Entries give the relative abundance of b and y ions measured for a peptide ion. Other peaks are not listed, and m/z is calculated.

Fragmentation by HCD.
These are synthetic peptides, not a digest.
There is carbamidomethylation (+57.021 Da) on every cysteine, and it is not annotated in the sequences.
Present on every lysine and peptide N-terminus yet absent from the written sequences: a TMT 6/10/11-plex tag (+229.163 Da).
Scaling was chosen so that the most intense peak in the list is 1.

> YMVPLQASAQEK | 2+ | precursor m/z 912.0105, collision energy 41
376.276=0.26 = y1;
393.234=0.91 = b1;
505.318=0.13 = y2;
524.274=1.00 = b2;
623.342=0.38 = b3;
633.377=0.09 = y3;
704.414=0.09 = y4;
720.395=0.02 = b4;
791.446=0.12 = y5;
833.479=0.04 = b5;
862.483=0.10 = y6;
961.538=0.03 = b6;
990.542=0.05 = y7;
1032.575=0.01 = b7;
1103.626=0.02 = y8;
1119.607=0.01 = b8;
1200.679=0.12 = y9

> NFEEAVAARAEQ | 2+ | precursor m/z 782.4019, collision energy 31
147.076=0.27 = y1;
276.119=0.04 = y2;
344.213=0.57 = b1;
347.156=0.05 = y3;
491.282=0.24 = b2;
503.257=0.07 = y4;
574.294=0.09 = y5;
609.327=0.43 = b9++;
620.324=0.34 = b3;
644.846=0.12 = b10++;
645.331=0.24 = y6;
709.367=1.00 = b11++;
744.400=0.13 = y7;
749.367=0.36 = b4;
815.437=0.32 = y8;
820.404=0.38 = b5;
919.472=0.32 = b6;
944.480=0.23 = y9;
990.509=0.16 = b7;
1061.547=0.09 = b8;
1073.522=0.18 = y10;
1220.591=0.19 = y11

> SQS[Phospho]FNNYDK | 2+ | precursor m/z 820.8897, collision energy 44
317.202=0.57 = b1;
376.276=1.00 = y1;
445.261=0.30 = b2;
491.303=0.18 = y2;
654.366=0.12 = y3;
768.409=0.09 = y4;
882.452=0.06 = y5;
1029.520=0.03 = y6

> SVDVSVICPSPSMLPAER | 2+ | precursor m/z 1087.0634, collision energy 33
175.119=0.23 = y1;
317.202=0.18 = b1;
416.271=0.20 = b2;
472.251=0.29 = y4;
531.298=1.00 = b3;
585.336=0.08 = y5;
630.366=0.36 = b4;
717.398=0.45 = b5;
816.466=0.45 = b6;
900.461=0.12 = y8;
929.551=0.46 = b7;
1084.546=0.48 = y10;
1089.581=0.32 = b8;
1244.576=0.43 = y11;
1357.660=0.34 = y12;
1456.729=0.10 = y13;
1543.761=0.25 = y14;
1642.829=0.20 = y15

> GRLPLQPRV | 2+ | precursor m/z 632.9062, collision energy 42
274.187=0.12 = y2;
355.221=0.14 = y6++;
371.240=0.51 = y3;
383.760=0.24 = b5++;
443.293=0.76 = b2;
447.790=1.00 = b6++;
499.299=0.14 = y4;
574.367=0.47 = b8++;
709.436=0.62 = y6;
766.514=0.42 = b5;
822.520=0.36 = y7;
894.572=0.64 = b6

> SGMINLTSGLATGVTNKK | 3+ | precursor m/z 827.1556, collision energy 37
317.202=0.21 = b1;
367.270=0.07 = y2++;
374.224=0.21 = b2;
376.276=0.71 = y1;
424.292=0.07 = y3++;
474.816=0.29 = y4++;
505.264=0.71 = b3;
524.350=0.07 = y5++;
552.861=0.29 = y6++;
603.385=0.43 = y7++;
618.348=0.57 = b4;
638.903=0.36 = y8++;
695.445=0.07 = y9++;
723.956=0.14 = y10++;
732.391=1.00 = b5;
733.534=0.14 = y2;
767.472=0.14 = y11++;
817.996=0.29 = y12++;
845.475=0.50 = b6;
847.577=0.14 = y3;
874.538=0.14 = y13++;
931.559=0.14 = y14++;
946.523=0.29 = b7;
948.624=0.43 = y4;
1033.555=0.14 = b8;
1047.693=0.14 = y5;
1052.595=0.07 = b17++;
1090.576=0.36 = b9;
1104.714=0.36 = y6;
1203.661=0.14 = b10;
1205.762=0.29 = y7;
1274.698=0.07 = b11;
1276.799=0.21 = y8

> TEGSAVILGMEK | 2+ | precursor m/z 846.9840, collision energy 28
331.218=0.22 = b1;
376.276=1.00 = y1;
460.260=0.57 = b2;
505.318=0.27 = y2;
604.314=0.28 = b4;
636.359=0.13 = y3;
675.351=0.50 = b5;
693.380=0.79 = y4;
774.419=0.80 = b6;
806.464=0.86 = y5;
887.504=0.94 = b7;
919.548=0.68 = y6;
1000.588=0.75 = b8;
1018.617=0.34 = y7;
1089.654=0.16 = y8;
1233.707=0.23 = y10;
1317.692=0.19 = b11

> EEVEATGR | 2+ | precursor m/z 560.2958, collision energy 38
175.119=0.60 = y1;
232.140=0.12 = y2;
333.188=0.09 = y3;
359.213=0.30 = b1;
404.225=0.74 = y4;
488.255=0.56 = b2;
533.268=0.15 = y5;
587.324=0.50 = b3;
632.336=0.35 = y6;
716.366=1.00 = b4;
761.379=0.33 = y7;
787.404=0.54 = b5;
888.451=0.23 = b6

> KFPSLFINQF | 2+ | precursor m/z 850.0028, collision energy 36
166.086=0.03 = y1;
294.145=0.03 = y2;
408.188=0.02 = y3;
516.336=0.62 = b5++;
587.428=0.28 = b1;
589.871=1.00 = b6++;
646.413=0.28 = b7++;
703.434=0.36 = b8++;
734.497=0.21 = b2;
767.463=0.06 = b9++;
831.549=0.01 = b3;
918.581=0.14 = b4;
1031.665=0.23 = b5;
1178.734=0.30 = b6;
1291.818=0.08 = b7;
1405.861=0.07 = b8

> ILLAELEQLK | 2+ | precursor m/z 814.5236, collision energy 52
343.254=1.00 = b1;
376.276=0.20 = y1;
456.338=0.53 = b2;
489.360=0.06 = y2;
569.422=0.23 = b3;
617.418=0.02 = y3;
640.460=0.12 = b4;
746.461=0.01 = y4;
769.502=0.09 = b5;
882.586=0.01 = b6

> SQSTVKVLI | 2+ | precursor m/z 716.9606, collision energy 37
245.186=0.03 = y2;
317.202=0.26 = b1;
445.261=0.18 = b2;
532.293=0.12 = b3;
545.337=0.94 = b6++;
594.871=1.00 = b7++;
633.341=0.21 = b4;
651.413=0.85 = b8++;
701.512=0.21 = y4;
732.409=0.28 = b5;
800.581=0.07 = y5;
901.628=0.06 = y6;
988.660=0.09 = y7;
1116.719=0.09 = y8

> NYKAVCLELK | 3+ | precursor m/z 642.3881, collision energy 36
344.213=0.31 = b1;
376.276=0.76 = y1;
432.771=0.48 = b3++;
468.289=0.97 = b4++;
489.360=0.71 = y2;
507.276=0.15 = b2;
517.824=1.00 = b5++;
597.839=0.97 = b6++;
618.402=0.61 = y3;
654.381=0.39 = b7++;
709.944=0.18 = y8++;
718.902=0.97 = b8++;
731.486=0.48 = y4;
775.444=0.34 = b9++;
791.476=0.31 = y9++;
864.534=0.12 = b3;
891.517=0.94 = y5;
935.571=0.19 = b4;
990.586=0.31 = y6;
1034.640=0.17 = b5;
1061.623=0.32 = y7;
1194.671=0.05 = b6;
1307.755=0.05 = b7;
1436.797=0.12 = b8;
1549.881=0.05 = b9